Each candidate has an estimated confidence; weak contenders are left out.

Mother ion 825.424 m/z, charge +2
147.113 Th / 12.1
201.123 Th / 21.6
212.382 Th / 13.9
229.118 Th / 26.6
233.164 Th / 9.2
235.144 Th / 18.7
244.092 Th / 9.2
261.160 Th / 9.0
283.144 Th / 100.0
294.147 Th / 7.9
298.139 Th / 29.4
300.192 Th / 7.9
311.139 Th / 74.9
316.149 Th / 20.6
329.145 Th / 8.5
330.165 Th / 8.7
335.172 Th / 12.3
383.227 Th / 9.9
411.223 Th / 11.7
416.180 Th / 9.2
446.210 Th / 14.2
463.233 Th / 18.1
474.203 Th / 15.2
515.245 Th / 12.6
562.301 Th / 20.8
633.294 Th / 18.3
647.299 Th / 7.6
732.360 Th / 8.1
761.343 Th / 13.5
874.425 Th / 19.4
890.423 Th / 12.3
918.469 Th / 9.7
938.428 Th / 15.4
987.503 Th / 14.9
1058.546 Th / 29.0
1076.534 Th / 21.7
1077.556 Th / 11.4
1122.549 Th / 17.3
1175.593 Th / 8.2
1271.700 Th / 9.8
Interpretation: VESLVALLNNSSEM(ox)K
Certainty: very likely
Not ruled out: none
PTMs: oxidation on M14
Formula: C69H120N18O26S
Theoretical neutral mass: 1648.8342 Da
Stretches of unproven order: V1-E2, L4-V5, A6-L7, L8-E13
Peak assignments: b3-H2O at 298.139, y10-CH4SO at 1058.546, b2 at 229.118, a2 at 201.123, b3 at 316.149, y8-CH4SO at 874.425, y10 at 1122.549, y8 at 938.428, y9-CH4SO at 987.503, y7-CH4SO at 761.343, y1 at 147.113, b4-H2O at 411.223, internal ESL at 330.165, y2 at 294.147, internal SLV at 300.192, y6-CH4SO at 647.299

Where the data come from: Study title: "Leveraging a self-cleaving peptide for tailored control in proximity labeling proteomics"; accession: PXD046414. The sample was obtained from Homo sapiens. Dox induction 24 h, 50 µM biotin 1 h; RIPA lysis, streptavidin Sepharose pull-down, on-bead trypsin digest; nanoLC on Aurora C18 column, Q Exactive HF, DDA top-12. Conditions of this sample: material: cells; extract: streptavidin pull-down of biotinylated proteins. Proteolytic enzyme: trypsin. Mass spectrometer: Q Exactive HF. The peak lists were processed by MaxQuant, which moves fragments of known charge to their 1+ m/z.